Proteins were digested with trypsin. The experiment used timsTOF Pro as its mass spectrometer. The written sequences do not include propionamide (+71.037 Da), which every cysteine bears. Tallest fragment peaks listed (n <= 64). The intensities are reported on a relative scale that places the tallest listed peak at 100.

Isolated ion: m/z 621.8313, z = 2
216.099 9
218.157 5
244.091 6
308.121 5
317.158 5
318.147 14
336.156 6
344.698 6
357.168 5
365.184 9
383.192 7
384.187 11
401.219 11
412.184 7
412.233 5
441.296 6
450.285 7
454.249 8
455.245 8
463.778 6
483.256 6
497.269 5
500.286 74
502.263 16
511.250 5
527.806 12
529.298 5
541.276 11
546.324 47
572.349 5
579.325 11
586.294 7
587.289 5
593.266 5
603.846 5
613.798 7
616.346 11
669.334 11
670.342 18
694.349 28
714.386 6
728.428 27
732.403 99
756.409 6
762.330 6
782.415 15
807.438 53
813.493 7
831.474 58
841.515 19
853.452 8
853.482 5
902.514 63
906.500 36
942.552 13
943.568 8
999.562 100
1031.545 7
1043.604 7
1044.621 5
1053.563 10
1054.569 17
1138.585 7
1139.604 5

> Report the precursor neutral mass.
Multiplying (m/z − 1.00728) by 2 gives a neutral mass of 1241.648 Da.

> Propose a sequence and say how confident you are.
  NEPAVWSQLAK (0.99)

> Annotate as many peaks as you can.
  216.099 a2
  244.091 b2
  384.187 a4
  412.184 b4
  483.256 a5
  500.286 y9(2+)
  511.250 b5
  529.298 y5-NH3
  541.276 internal PAVWS
  546.324 y5
  669.334 internal PAVWSQ
  714.386 y6-H2O
  732.403 y6
  831.474 y7
  902.514 y8
  999.562 y9

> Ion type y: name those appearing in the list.
y5, y6, y7, y8 and y9.

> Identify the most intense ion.
The peak at m/z 999.562 is assigned to y9, which represents the last 9 residues (PAVWSQLAK), charge 1+.

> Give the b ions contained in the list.
b2, b4 and b5.

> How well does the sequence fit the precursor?
Using the theoretical m/z of 621.8275, one obtains an error of +6.1 ppm.